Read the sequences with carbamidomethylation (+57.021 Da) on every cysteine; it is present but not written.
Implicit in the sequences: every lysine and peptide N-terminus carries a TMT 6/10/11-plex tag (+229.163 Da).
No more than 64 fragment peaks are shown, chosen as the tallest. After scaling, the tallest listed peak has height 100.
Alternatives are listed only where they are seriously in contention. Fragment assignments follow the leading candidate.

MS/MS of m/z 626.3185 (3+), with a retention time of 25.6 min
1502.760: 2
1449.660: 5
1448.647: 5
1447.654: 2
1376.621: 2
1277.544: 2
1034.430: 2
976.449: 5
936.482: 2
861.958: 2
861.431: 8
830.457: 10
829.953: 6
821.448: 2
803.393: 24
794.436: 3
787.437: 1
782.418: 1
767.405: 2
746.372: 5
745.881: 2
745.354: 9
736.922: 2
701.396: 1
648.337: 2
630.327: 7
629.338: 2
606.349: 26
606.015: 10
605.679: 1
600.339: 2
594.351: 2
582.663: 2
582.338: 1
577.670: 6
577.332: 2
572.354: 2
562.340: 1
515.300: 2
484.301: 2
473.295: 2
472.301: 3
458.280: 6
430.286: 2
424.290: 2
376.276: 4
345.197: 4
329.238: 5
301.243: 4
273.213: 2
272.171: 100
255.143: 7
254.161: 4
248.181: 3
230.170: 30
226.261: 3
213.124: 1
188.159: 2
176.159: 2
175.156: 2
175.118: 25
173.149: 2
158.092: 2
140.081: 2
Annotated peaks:
m/z 272.171: y2
m/z 230.170: whole tag
m/z 175.118: y1
m/z 803.393: b10^2
m/z 745.354: b5
m/z 255.143: y2-NH3
m/z 630.327: b4
m/z 458.280: b2
m/z 329.238: b1
m/z 301.243: a1
m/z 254.161: y2-H2O
m/z 745.881: b9^2
m/z 158.092: y1-NH3
m/z 1034.430: b7
m/z 515.300: b3
m/z 430.286: a2
m/z 701.396: EVKD internal
Peptide candidates:
  VEGDN(+0.98)CEVKDPR (confidence 0.99)
Molecular formula: C72[13C]8H131N19[15N]2O28S; Calculated monoisotopic mass: 1875.9402 Da; Mass error: -3.5 ppm; Share of listed intensity explained: 58%; Bonds covered: 9 of 11; Protein match: Cation-independent mannose-6-phosphate receptor (IGF2R, P11717); Residues: 1222-1233; Neutral mass: 1875.934 Da

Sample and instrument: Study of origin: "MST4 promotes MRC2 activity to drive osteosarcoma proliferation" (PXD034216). The sample is from Homo sapiens. Sample conditions: strain: SaOS-2; material: osteosarcoma cells; tmt mix: MST4 overexpression and empty vector control, three replicates each. Protease used: trypsin. The spectra come from Orbitrap Fusion, and fragmentation was by HCD.